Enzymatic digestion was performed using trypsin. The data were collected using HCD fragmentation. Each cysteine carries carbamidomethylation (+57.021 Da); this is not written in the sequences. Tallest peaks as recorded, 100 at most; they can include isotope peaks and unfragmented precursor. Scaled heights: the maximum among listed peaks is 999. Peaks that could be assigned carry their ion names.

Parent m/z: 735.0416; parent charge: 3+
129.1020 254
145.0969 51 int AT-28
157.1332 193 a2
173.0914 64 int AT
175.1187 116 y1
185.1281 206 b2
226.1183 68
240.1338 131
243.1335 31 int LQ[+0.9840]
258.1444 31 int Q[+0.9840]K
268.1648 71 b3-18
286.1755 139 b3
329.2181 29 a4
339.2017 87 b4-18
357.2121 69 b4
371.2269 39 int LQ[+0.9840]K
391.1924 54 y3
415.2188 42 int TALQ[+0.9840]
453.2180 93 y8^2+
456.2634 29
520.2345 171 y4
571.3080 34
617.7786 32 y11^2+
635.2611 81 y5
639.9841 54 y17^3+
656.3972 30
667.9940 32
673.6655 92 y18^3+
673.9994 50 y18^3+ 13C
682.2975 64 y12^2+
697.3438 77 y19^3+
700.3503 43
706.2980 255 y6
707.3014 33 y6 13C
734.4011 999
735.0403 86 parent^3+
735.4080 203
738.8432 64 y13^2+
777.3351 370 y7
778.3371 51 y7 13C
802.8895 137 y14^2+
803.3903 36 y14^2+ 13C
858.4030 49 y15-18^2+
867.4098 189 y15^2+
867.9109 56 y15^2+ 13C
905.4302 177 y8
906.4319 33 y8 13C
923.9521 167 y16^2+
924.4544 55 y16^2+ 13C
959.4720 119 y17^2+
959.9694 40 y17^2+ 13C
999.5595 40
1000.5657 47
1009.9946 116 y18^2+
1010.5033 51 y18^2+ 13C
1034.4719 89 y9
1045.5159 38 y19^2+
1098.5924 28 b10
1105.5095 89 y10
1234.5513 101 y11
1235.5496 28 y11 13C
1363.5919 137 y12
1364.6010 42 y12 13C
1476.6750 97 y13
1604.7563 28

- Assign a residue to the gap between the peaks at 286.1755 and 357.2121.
  Measured gap 71.0366 versus residue mass 71.0371: a match to alanine (A).

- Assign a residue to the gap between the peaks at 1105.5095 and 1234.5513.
  Peak-to-peak difference 129.0418; matches glutamate (E), residue mass 129.0426.

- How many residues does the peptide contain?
  The peptide has 20 residues.

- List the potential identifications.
  LATALQ[+0.9840]KLEEAEKAADESER
How sure: 99%